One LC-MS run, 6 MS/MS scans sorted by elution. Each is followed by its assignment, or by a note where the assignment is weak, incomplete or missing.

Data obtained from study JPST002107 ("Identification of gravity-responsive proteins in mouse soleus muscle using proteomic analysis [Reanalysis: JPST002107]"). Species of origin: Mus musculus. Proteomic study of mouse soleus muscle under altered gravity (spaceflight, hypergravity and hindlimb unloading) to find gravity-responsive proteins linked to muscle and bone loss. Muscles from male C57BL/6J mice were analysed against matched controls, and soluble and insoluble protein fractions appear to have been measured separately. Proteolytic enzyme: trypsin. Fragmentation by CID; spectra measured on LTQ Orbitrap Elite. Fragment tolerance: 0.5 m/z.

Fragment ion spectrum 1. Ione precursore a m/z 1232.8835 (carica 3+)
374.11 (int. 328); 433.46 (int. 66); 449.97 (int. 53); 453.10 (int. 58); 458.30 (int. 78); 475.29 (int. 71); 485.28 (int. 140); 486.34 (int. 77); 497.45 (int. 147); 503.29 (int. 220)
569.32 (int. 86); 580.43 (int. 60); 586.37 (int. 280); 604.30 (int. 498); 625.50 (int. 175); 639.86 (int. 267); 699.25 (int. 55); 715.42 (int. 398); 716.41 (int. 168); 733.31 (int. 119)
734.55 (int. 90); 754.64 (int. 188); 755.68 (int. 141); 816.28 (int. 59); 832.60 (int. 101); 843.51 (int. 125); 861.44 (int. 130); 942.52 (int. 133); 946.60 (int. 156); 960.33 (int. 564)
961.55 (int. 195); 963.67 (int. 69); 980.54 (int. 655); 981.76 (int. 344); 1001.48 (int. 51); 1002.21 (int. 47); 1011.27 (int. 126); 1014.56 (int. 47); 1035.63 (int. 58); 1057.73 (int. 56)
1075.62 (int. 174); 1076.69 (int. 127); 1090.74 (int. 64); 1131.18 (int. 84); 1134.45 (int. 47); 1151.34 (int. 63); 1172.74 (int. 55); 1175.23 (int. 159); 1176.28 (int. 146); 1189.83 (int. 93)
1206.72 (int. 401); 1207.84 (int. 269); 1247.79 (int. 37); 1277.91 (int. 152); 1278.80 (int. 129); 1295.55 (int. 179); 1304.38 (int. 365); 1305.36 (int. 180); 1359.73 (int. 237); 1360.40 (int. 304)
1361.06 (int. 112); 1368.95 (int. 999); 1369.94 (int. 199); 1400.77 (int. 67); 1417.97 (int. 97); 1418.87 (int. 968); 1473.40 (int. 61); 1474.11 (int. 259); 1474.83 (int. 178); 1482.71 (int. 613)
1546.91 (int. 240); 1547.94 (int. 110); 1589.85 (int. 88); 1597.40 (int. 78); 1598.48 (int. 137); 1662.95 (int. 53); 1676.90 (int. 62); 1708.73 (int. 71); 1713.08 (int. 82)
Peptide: (+43.01)-SDEETEQVEEEAQEEEVQEEAPEPEEKPRPK (65%)
Annotation: 497.45 [y4]; 604.30 [y10++]; 625.50 [y5]; 754.64 [y6]; 832.60 [y14++]; 946.60 [y16++]; 963.67 [y8-NH3]; 980.54 [y8]; 1002.21 [y17-H2O++]; 1011.27 [y17++]; 1075.62 [y18++]; 1090.74 [b9]; 1151.34 [y29+++]; 1175.23 [y20++]; 1189.83 [y30+++ or y10-NH3]; 1206.72 [y10]; 1207.84 [y10 isotope]; 1277.91 [y11]; 1278.80 [y11 isotope]; 1304.38 [y22++]; 1368.95 [y23++]; 1473.40 [y25-H2O++]; 1546.91 [y26++]; 1597.40 [y27++]; 1676.90 [b14]

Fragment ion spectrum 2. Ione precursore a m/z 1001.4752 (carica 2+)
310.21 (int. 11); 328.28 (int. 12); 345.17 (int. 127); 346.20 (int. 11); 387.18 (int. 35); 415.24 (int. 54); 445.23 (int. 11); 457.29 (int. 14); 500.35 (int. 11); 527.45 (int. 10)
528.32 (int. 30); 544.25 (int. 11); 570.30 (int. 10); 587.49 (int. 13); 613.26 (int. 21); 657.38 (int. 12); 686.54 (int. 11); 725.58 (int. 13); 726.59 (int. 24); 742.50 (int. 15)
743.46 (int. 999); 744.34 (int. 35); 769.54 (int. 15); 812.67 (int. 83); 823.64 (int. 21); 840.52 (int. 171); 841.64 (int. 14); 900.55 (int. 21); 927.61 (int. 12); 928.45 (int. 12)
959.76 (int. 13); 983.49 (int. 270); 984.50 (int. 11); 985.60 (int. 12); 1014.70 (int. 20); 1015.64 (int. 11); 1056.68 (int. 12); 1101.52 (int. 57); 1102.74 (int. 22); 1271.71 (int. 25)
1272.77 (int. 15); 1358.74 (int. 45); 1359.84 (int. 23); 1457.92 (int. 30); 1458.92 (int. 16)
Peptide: VC(+57.02)NAVVSGLSSGQEYQFR at M+1 (20%); VC(+57.02)NAVVSGLSSGQ(+0.98)EYQFR (15%)
Annotation for the leading candidate: 613.26 [y4]; 900.55 [b9]; 1101.52 [y9]; 1271.71 [y11]; 1272.77 [y11 isotope]; 1358.74 [y12]; 1359.84 [y12 isotope]; 1457.92 [y13]; 1458.92 [y13 isotope]

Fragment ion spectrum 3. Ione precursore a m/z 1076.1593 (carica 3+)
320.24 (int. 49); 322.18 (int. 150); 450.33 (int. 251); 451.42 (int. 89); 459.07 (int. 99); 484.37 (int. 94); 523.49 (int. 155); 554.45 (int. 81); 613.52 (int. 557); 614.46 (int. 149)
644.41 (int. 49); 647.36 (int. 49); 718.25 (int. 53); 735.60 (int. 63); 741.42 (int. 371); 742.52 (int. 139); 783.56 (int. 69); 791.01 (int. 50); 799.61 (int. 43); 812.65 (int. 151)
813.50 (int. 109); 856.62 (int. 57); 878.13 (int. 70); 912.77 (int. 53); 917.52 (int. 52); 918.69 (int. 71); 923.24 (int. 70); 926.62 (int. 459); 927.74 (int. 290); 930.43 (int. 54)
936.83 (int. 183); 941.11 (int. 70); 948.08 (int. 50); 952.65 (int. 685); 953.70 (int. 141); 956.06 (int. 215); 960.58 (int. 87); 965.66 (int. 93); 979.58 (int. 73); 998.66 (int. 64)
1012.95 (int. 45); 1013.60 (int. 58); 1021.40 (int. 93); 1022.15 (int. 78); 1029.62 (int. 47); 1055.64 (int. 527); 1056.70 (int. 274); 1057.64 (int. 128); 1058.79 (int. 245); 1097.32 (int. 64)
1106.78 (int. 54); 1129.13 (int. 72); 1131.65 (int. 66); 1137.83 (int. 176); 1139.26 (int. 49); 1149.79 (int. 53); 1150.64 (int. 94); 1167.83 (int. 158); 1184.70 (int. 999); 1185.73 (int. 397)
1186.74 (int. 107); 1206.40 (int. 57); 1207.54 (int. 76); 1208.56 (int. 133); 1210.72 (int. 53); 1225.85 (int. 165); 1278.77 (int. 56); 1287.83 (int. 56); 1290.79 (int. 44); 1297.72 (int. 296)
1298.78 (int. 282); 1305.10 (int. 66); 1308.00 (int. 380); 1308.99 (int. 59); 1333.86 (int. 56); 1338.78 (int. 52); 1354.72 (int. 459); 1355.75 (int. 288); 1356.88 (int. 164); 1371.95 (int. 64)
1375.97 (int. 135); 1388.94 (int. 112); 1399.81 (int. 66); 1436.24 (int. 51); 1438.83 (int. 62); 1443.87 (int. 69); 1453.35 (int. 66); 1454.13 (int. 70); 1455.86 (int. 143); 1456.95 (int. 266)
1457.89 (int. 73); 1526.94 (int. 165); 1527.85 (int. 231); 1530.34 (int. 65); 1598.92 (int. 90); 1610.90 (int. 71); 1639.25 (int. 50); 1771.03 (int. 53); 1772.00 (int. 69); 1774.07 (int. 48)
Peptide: C(+57.02)NTTPHQIPQEEYTATGLEENAQYQFR at M+1 (90%)
Molecular formula: C138H205N39O49S; Intensity explained: 60%
Annotation: 322.18 [y2]; 450.33 [y3]; 451.42 [y3 isotope]; 613.52 [y4]; 614.46 [y4 isotope]; 741.42 [y5]; 742.52 [y5 isotope]; 812.65 [y6]; 926.62 [y7]; 927.74 [y7 isotope]; 936.83 [b16++]; 952.65 [b8]; 953.70 [b8 isotope]; 956.06 [b17-H2O++]; 960.58 [y16++]; 1055.64 [y8]; 1056.70 [y8 isotope]; 1137.83 [y19++]; 1150.64 [b20++]; 1184.70 [y9]; 1185.73 [y9 isotope]; 1278.77 [a11]; 1297.72 [y10]; 1298.78 [y10 isotope]; 1354.72 [y11]; 1355.75 [y11 isotope]; 1388.94 [b24++]; 1438.83 [y12-NH3]; 1455.86 [y12]; 1526.94 [y13]; 1598.92 [b13]; 1610.90 [y14-NH3]; 1771.03 [b15]; 1772.00 [b15 isotope]

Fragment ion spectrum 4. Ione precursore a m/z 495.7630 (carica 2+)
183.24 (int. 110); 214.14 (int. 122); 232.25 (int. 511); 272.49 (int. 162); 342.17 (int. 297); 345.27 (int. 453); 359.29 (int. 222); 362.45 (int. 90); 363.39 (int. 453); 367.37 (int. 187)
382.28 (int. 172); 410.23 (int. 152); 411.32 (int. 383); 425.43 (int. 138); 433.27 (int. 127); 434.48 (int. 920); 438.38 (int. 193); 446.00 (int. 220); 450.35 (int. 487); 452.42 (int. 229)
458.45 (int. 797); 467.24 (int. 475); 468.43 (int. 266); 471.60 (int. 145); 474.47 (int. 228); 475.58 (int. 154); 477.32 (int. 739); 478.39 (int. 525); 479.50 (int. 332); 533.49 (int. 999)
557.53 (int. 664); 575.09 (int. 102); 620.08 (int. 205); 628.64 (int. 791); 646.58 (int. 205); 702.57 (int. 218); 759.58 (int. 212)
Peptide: (+43.01)-GPFLVAMGR (90%)
Molecular formula: C44H71N13O11S; Precursor mass error: -0.2 ppm; Intensity explained: 49%; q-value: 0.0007
Annotation: 232.25 [y2]; 345.27 [b3]; 363.39 [y3]; 434.48 [y4]; 446.00 [y8++]; 458.45 [b4]; 533.49 [y5]; 557.53 [b5]; 628.64 [b6]; 646.58 [y6]; 759.58 [b7]

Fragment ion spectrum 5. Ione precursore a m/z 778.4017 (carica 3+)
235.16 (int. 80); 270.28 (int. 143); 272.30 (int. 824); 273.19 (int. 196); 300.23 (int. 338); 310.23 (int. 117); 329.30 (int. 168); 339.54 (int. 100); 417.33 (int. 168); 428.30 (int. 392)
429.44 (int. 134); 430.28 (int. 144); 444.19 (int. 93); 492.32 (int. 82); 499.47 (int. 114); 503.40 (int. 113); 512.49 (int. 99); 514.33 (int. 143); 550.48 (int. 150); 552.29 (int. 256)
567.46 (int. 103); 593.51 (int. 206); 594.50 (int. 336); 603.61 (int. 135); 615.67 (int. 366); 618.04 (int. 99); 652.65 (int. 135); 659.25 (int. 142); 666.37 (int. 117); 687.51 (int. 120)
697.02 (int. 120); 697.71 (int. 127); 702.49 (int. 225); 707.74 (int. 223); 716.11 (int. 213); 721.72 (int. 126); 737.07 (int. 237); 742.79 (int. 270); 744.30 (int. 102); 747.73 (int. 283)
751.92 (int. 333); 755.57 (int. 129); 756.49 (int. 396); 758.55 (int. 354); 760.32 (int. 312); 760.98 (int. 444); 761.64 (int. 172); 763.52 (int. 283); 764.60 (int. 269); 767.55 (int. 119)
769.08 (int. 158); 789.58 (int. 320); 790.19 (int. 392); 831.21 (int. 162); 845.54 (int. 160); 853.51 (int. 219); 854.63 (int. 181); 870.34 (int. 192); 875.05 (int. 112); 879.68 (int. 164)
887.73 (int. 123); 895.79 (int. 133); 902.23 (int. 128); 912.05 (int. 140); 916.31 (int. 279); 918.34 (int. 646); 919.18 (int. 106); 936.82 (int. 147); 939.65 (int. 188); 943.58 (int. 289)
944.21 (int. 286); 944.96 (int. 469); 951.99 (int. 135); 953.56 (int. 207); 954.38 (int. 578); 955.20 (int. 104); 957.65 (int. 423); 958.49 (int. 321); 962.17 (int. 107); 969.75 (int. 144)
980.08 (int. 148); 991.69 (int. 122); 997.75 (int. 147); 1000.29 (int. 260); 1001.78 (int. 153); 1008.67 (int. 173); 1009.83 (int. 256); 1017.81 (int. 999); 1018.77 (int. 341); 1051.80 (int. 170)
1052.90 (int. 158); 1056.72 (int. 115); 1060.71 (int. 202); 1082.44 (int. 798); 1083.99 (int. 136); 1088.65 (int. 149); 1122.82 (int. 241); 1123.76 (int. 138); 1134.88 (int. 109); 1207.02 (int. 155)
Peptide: (+57.02)-LEQAEKGYEEWLLNEIRR (65%)
Annotation: 272.30 [a2]; 300.23 [b2]; 428.30 [b3]; 429.44 [b3 isotope]; 444.19 [y3]; 618.04 [b10++]; 687.51 [y5]; 756.49 [b6]; 758.55 [b12-H2O++]; 760.98 [y11++]; 767.55 [b12++]; 789.58 [y12++]; 853.51 [y13++]; 918.34 [y14++]; 953.56 [y15++]; 1017.81 [y16++]; 1082.44 [y17++]

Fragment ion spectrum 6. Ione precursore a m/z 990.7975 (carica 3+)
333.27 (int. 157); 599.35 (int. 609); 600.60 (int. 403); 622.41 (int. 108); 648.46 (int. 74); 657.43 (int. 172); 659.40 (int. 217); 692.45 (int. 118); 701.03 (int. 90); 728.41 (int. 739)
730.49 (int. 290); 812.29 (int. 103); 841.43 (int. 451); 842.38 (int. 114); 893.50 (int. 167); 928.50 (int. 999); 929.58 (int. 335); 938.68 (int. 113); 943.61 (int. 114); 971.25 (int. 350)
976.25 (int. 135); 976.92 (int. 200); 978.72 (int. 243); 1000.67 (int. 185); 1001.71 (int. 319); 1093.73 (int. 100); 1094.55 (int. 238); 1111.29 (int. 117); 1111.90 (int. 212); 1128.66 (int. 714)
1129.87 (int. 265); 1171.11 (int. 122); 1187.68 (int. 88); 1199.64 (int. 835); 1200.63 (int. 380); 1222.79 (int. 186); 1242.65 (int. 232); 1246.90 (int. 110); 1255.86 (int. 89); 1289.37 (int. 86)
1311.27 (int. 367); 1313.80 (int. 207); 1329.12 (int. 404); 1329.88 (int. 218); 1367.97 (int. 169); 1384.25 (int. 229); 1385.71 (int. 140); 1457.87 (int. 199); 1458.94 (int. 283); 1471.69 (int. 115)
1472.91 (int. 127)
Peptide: (+43.01)-QIDQEKSELQASLEEAEASLEHEEGK (80%)
Annotation: 333.27 [y3]; 599.35 [y5]; 600.60 [y11++]; 648.46 [b11-H2O++]; 657.43 [b5 or b11++]; 701.03 [b12++]; 728.41 [y6]; 841.43 [y7]; 842.38 [y7 isotope]; 928.50 [y8]; 929.58 [y8 isotope]; 1001.71 [b8]; 1093.73 [y20++]; 1128.66 [y10]; 1199.64 [y11]; 1200.63 [y11 isotope]; 1242.65 [b10]; 1313.80 [b11]; 1384.25 [b24++]